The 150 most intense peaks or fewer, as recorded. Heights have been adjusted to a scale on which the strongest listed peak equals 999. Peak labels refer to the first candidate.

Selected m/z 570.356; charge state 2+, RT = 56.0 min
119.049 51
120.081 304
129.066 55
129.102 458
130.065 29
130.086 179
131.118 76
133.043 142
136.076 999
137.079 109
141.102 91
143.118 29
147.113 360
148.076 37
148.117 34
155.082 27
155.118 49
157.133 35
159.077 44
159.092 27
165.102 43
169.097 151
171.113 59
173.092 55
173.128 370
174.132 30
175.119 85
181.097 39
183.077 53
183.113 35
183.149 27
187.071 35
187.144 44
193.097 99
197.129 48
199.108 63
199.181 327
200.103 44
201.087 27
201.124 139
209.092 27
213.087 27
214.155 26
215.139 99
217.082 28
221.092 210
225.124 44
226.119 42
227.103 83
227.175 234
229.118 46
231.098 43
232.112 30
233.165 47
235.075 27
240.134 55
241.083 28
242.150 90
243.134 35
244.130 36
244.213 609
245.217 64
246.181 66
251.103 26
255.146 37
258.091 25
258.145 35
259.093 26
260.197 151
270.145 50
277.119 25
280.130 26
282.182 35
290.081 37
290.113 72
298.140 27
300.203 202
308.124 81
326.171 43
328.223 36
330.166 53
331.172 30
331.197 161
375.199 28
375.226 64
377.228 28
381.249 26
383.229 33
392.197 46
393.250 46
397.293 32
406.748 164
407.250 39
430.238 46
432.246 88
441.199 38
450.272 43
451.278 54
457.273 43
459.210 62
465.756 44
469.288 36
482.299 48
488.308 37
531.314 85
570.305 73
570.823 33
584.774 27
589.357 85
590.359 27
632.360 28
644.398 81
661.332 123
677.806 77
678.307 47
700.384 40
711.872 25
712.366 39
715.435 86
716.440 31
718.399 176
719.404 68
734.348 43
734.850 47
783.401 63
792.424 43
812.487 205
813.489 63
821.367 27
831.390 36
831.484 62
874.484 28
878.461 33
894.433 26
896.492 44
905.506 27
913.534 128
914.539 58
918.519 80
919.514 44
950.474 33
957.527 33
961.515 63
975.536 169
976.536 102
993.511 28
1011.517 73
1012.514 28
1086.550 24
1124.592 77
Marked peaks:
- 147.113: y(1) +K
- 331.197: y(3) +PS
- 432.246: y(4) +T
- 531.314: y(5) +V
- 644.398: y(6) +I
- 715.435: y(7) +A
- 812.487: y(8) +P
- 406.748: y(8)^2
- 913.534: y(9) +T
- 457.273: y(9)^2
- 227.175: b(2) +II
- 328.223: b(3) +T
- 129.102: y(1)-H2O
- 130.086: y(1)-NH3
- 199.181: a(2)
- 270.145: internal TPA
- 282.182: internal PAI
- 381.249: internal PAIV
- 383.229: internal ITPA
- 482.299: internal PAIVT
- 148.117: y(1) M+1
- 407.250: y(8)^2 M+1
- 716.440: y(7) M+1
- 813.489: y(8) M+1
- 914.539: y(9) M+1
Proposed peptide: IITPAIVTPSK
Est. probability: 0.99
Formula: C53H94N12O15; Calculated mass: 1138.6962 Da; Explained intensity: 25%; Cleavages seen: 8 of 10; Taxon: Entamoeba histolytica; Neutral mass: 1138.697 Da; Stretches of unproven order: P9-S10

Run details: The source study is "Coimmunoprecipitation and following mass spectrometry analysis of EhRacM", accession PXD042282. Taxon: Entamoeba histolytica HM-1:IMSS. Sample details: strain: HM-1:IMSS; material: trophozoites; genotype: HA-EhRacM overexpression; treatment: DSP crosslinking; medium: BIS medium; extract: anti-HA co-immunoprecipitation eluate. Enzyme used for proteolysis: trypsin. Analysis was carried out on Orbitrap Fusion Lumos.